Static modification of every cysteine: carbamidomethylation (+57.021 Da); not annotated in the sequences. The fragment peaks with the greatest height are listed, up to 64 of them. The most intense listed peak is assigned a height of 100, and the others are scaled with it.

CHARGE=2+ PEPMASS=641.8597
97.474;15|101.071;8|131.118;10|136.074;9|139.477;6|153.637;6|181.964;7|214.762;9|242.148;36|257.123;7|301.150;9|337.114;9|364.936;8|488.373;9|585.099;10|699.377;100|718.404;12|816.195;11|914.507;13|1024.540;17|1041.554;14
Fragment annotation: immonium Q = 101.071, b2+ = 242.148, int QQ = 257.123, y6+ = 699.377, y9-NH3+ = 1024.540, y9+ = 1041.554
First choice: IQQTLPQNVNK 60%; alternatively anything else 40%
Measured neutral mass: 1281.705 Da

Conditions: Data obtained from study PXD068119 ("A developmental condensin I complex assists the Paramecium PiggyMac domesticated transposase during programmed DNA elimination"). Taxon: Paramecium tetraurelia. The peptides result from digestion with trypsin. MS used: timsTOF Pro 2.